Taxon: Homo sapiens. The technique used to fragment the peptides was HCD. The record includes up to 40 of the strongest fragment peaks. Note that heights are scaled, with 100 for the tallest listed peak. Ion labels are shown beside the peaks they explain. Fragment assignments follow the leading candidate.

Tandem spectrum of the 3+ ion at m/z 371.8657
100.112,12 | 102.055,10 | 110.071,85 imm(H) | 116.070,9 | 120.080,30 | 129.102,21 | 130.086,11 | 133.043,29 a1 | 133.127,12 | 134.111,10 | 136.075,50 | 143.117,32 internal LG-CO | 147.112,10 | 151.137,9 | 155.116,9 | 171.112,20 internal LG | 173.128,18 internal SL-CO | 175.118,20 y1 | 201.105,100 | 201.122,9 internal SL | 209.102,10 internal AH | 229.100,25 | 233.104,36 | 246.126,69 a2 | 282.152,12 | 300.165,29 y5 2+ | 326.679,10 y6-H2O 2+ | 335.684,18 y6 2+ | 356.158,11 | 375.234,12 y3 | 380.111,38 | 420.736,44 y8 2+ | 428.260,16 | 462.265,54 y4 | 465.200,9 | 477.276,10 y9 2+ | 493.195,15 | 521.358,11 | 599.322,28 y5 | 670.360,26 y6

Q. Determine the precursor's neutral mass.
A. The expression (m/z − 1.00728) × 3 evaluates to 1112.575 Da.

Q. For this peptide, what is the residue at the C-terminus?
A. Arginine, written R.

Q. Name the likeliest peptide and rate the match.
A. C(cam)LGLAHSLSR, 99%

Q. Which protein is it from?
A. Nucleolar protein 58 (NOP58, Q9Y2X3), residues 139 to 148.

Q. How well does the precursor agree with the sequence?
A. Expected m/z 371.8660; deviation -0.7 ppm.

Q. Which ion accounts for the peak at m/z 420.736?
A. Ion y8 2+ is the peak at m/z 420.736: the last 8 residues (GLAHSLSR), charge 2+.